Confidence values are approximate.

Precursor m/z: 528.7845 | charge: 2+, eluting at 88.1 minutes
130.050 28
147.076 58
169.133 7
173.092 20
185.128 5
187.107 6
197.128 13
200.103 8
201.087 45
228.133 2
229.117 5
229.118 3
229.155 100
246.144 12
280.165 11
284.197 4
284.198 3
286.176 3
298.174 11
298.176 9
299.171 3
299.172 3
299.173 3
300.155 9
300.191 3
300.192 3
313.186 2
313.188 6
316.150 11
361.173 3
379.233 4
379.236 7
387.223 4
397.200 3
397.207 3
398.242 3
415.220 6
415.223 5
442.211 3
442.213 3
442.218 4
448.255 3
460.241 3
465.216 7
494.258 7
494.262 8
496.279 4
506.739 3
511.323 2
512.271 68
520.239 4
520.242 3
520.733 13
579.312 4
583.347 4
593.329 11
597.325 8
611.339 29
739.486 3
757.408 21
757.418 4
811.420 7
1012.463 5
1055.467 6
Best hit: AEVPVTVDVQ
Confidence in the match: 99%
Other candidates: nothing close
Modifications: none
Elemental formula: C46H77N11O17
Monoisotopic mass: 1055.5499 Da
Matched intensity: 55%
Bond coverage: 8 of 9
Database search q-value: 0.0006
Protein: Small ribosomal subunit protein uS4 (rpsD, A0A2I1I2R6)
Location: 190-199
Species: Schaalia odontolytica
Termini: one end was not made by the enzyme
Peak annotations: {"y1-NH3": 130.05, "y1": 147.08, "a2": 173.09, "b2": 201.09, "y2-H2O": 228.13, "y2-NH3": 229.12, "y2": 246.14, "int. PVT-H2O": 280.17, "int. PVT": 298.18, "b3": 300.16, "int. VTV": 300.19, "int. TVD": 316.15, "y3": 361.17, "b4": 397.21, "int. VTVD": 415.22, "y4": 460.24, "b5": 496.28, "int. PVTVD": 512.27, "b6-H2O": 579.31, "b6": 597.33, "int. PVTVDV": 611.34, "y7": 757.41, "b8": 811.42}

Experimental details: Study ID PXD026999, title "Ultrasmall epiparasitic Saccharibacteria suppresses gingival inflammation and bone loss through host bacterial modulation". In terms of species, the sample is from Schaalia odontolytica. Sample details: material: cell wall; medium: brain heart infusion (BHI) broth; time: 24 h growth; extract: mutanolysin-released cell wall proteins. Peptides were generated by digestion with trypsin. The instrument was Orbitrap Fusion.